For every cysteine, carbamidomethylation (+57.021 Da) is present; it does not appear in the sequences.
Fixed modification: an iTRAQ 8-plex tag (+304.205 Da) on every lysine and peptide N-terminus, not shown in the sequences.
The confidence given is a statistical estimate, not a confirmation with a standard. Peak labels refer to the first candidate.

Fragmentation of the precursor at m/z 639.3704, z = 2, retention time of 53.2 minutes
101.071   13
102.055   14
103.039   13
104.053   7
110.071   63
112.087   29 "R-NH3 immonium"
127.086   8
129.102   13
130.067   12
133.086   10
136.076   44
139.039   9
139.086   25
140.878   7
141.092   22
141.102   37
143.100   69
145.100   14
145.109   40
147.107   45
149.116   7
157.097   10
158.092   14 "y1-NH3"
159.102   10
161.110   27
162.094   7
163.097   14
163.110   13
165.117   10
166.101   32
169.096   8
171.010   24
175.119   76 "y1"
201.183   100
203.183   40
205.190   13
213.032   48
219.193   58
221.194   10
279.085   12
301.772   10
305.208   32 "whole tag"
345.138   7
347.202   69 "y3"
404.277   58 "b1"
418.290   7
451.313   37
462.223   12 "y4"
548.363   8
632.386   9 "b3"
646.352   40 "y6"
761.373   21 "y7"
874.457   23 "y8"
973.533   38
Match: VIDALN(+0.98)ATR [0.98]
Modifications: deamidation on N6 | Chemical formula: C48[13C]7H96N15[15N]O18 | Precursor mass error: -2.4 ppm | Matched intensity: 27% | Bonds covered: 6 of 8 | Protein match: 60 kDa heat shock protein homolog 2, mitochondrial (Hsp60C, Q9VMN5) | Measured neutral mass: 1276.726 Da

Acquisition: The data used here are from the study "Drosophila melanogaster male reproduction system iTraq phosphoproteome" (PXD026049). Material from Drosophila melanogaster was analysed. Recorded for this sample: material: male reproductive system (testis, accessory gland, ejaculatory duct, ejaculatory bulb); extract: TiO2 phosphopeptide enrichment; mixed conditions: Wolbachia wMel-infected and uninfected males, 3 replicates each. The protein sample was treated with trypsin for digestion. The fragmentation method was HCD, and the measurements were made on Q Exactive HF.